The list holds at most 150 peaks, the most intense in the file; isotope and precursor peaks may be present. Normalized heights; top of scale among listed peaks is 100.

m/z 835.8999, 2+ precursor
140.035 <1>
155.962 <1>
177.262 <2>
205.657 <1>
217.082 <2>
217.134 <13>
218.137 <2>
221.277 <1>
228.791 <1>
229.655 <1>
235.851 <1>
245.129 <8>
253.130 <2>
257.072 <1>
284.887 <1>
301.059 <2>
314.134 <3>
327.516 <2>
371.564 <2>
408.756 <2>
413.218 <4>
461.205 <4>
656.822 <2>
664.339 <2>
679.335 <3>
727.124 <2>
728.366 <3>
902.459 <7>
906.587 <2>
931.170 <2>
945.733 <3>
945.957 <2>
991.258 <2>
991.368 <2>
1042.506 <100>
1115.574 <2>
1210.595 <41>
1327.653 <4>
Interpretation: SEPFPAPPEDDAATVK - 90%
Precursor error: +1.0 ppm; Bond coverage: 4 of 15; Protein match: Katanin p80 WD40 repeat-containing subunit B1 (Katnb1, Q8BG40); Protein positions: 400-415; Taxon: Mus musculus
Fragment ions: y10 = 1042.51; y12 = 1210.60; y13^2 = 679.34; b2 = 217.08; b3 = 314.13; b4 = 461.21; int PF-28 = 217.13; int PF = 245.13; int PFPA = 413.22; int PF-28 M+1 = 218.14

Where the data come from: Sample origin: Mus musculus. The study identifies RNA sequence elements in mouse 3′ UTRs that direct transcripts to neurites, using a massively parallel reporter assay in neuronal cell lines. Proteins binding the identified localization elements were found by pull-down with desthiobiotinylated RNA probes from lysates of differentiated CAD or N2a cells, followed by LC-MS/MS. Protein cleavage by trypsin. The data come from Q Exactive HF. Fragment peaks have been charge-reduced to 1+ wherever their charge could be determined.